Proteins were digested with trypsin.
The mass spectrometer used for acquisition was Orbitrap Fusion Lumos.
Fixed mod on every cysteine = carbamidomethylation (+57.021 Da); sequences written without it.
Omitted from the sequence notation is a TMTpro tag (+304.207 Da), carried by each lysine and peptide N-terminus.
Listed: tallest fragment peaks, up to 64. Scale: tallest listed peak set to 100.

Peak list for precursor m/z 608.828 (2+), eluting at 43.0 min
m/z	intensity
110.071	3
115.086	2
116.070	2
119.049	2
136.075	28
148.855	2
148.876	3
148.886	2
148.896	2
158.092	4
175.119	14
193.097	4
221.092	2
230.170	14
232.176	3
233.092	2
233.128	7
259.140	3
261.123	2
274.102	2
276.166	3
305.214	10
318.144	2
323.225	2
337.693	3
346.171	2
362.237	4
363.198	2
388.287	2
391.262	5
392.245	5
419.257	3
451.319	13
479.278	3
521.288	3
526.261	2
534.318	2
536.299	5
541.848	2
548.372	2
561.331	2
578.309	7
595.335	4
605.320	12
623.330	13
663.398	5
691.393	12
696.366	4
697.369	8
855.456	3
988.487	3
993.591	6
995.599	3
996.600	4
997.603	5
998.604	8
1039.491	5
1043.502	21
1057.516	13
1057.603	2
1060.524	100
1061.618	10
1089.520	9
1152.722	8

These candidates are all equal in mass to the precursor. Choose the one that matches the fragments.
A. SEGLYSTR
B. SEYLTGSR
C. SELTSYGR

Choice A (SEGLYSTR). Matched b and y ions by option: 9 for A, 4 for B and 4 for C.

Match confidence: 99%
Interpreted peaks: 175.119 y1+, 276.166 y2+, 363.198 y3+, 526.261 y4+, 696.366 y6+, 392.245 b1+, 521.288 b2+, 578.309 b3+, 691.393 b4+, 158.092 y1-NH3+, 259.140 y2-NH3+, 346.171 y3-NH3+, 663.398 a4+, 136.075 Y immonium, 305.214 intact tag